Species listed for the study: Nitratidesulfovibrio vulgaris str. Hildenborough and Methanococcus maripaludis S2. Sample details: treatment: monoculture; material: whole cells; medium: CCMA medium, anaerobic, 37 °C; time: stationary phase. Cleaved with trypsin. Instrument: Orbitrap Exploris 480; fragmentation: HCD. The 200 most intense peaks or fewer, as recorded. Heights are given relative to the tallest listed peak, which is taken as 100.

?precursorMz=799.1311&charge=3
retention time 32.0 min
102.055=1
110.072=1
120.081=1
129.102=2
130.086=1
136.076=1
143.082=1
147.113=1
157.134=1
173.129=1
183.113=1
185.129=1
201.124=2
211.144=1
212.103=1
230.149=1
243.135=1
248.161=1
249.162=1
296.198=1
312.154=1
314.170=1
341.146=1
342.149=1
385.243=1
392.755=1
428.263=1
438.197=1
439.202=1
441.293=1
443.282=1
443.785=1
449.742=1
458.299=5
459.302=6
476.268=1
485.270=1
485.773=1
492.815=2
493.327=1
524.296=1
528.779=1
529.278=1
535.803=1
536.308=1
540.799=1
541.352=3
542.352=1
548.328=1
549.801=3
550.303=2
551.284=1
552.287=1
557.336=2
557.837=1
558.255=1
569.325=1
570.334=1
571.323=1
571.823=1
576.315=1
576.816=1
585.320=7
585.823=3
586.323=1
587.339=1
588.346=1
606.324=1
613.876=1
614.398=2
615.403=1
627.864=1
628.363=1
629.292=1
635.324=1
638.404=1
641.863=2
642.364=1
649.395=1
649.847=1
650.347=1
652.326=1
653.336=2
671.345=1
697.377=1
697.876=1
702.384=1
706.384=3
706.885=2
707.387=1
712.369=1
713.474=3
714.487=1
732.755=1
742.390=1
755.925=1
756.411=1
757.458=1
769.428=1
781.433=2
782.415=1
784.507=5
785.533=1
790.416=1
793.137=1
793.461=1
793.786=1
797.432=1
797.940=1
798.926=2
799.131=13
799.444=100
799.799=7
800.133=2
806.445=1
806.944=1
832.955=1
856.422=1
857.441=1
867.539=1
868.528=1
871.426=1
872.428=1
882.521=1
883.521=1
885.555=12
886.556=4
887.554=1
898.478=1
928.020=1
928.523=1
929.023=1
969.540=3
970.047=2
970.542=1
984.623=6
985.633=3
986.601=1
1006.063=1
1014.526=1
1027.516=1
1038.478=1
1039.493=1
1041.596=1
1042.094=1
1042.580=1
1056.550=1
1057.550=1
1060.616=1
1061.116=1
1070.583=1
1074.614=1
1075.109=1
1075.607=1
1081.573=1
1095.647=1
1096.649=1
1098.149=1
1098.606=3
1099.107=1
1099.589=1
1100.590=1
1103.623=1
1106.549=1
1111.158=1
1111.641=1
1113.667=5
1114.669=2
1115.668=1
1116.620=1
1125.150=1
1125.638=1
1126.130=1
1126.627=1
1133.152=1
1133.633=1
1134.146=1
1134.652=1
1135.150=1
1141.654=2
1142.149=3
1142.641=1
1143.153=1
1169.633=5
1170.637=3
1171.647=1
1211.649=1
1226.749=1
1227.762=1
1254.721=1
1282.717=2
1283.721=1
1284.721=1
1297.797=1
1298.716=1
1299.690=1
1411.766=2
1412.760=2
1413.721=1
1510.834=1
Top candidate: ISIARPPFSEALEVTAVRPITK (0.99)
Elemental formula: C109H183N29O31 | Mass error: +3.3 ppm | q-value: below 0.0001 | Protein match: Hypothetical nucleotide binding protein (MMP0281, Q6M0I9) | Residues: 235-256 | Species: Methanococcus maripaludis | Precursor neutral mass: 2394.371 Da | Stretches of unproven order: P7-F8, S9-E10, P19-I20
Peaks accounted for: 147.11 -> y1 +K, 248.16 -> y2 +T, 458.30 -> y4 +PI, 614.40 -> y5 +R, 713.47 -> y6 +V, 784.51 -> y7 +A, 392.76 -> y7^2, 885.56 -> y8 +T, 443.28 -> y8^2, 984.62 -> y9 +V, 492.82 -> y9^2, 1113.67 -> y10 +E, 557.34 -> y10^2, 1226.75 -> y11 +L, 613.88 -> y11^2, 1297.80 -> y12 +A, 649.40 -> y12^2, 928.02 -> y17^2, 1006.06 -> y18^2 +R, 1041.60 -> y19^2 +A, 1098.15 -> y20^2 +I, 1141.65 -> y21^2 +S, 201.12 -> b2 +IS, 385.24 -> b4 +IA, 541.35 -> b5 +R, 638.40 -> b6 +P, 882.52 -> b8 +PF, 1098.61 -> b10 +SE, 549.80 -> b10^2, 1169.63 -> b11 +A, 585.32 -> b11^2, 1282.72 -> b12 +L, 641.86 -> b12^2, 1411.77 -> b13 +E, 706.38 -> b13^2, 1510.83 -> b14 +V, 755.93 -> b14^2, 806.45 -> b15^2 +T, 1074.61 -> b20^2, 1125.15 -> b21^2 +T, 129.10 -> y1-H2O, 130.09 -> y1-NH3, 230.15 -> y2-H2O, 867.54 -> y8-H2O, 868.53 -> y8-NH3, 1095.65 -> y10-H2O, 548.33 -> y10-H2O^2, 1133.15 -> y21-NH3^2, 183.11 -> b2-H2O, 296.20 -> b3-H2O, 1081.57 -> b10-NH3, 540.80 -> b10-H2O^2, 576.32 -> b11-H2O^2, 697.38 -> b13-H2O^2, 697.88 -> b13-NH3^2, 797.43 -> b15-H2O^2, 832.96 -> b16-H2O^2, 1116.62 -> b21-NH3^2, 173.13 -> a2, 1254.72 -> a12, 793.14 -> precursor-H2O^3, 793.46 -> precursor-NH3^3, 799.13 -> precursor^3, 157.13 -> internal IA-CO, 185.13 -> internal IA, 211.14 -> internal PI, 243.14 -> internal LE, 314.17 -> internal EAL, 428.26 -> internal SIAR, 558.26 -> internal PPFSE, 629.29 -> internal PPFSEA, 102.06 -> imm(E), 120.08 -> imm(F), 249.16 -> y2 isotope, 443.79 -> y8^2 isotope, 542.35 -> b5 isotope, 550.30 -> b10^2 isotope, 557.84 -> y10^2 isotope, 576.82 -> b11-H2O^2 isotope, 585.82 -> b11^2 isotope, 586.32 -> b11^2 2nd isotope, 615.40 -> y5 isotope, 642.36 -> b12^2 isotope, 706.89 -> b13^2 isotope, 707.39 -> b13^2 2nd isotope, 797.94 -> b15-H2O^2 isotope, 806.94 -> b15^2 isotope, 883.52 -> b8 isotope, 886.56 -> y8 isotope, 887.55 -> y8 2nd isotope, 928.52 -> y17^2 isotope, 929.02 -> y17^2 2nd isotope, 985.63 -> y9 isotope, 1042.09 -> y19^2 isotope, 1075.11 -> b20^2 isotope, 1075.61 -> b20^2 2nd isotope, 1096.65 -> y10-H2O isotope, 1114.67 -> y10 isotope, 1115.67 -> y10 2nd isotope, 1142.15 -> y21^2 isotope, 1142.64 -> y21^2 2nd isotope, 1143.15 -> y21^2 3rd isotope, 1170.64 -> b11 isotope, 1171.65 -> b11 2nd isotope, 1227.76 -> y11 isotope, 1283.72 -> b12 isotope, 1284.72 -> b12 2nd isotope, 1412.76 -> b13 isotope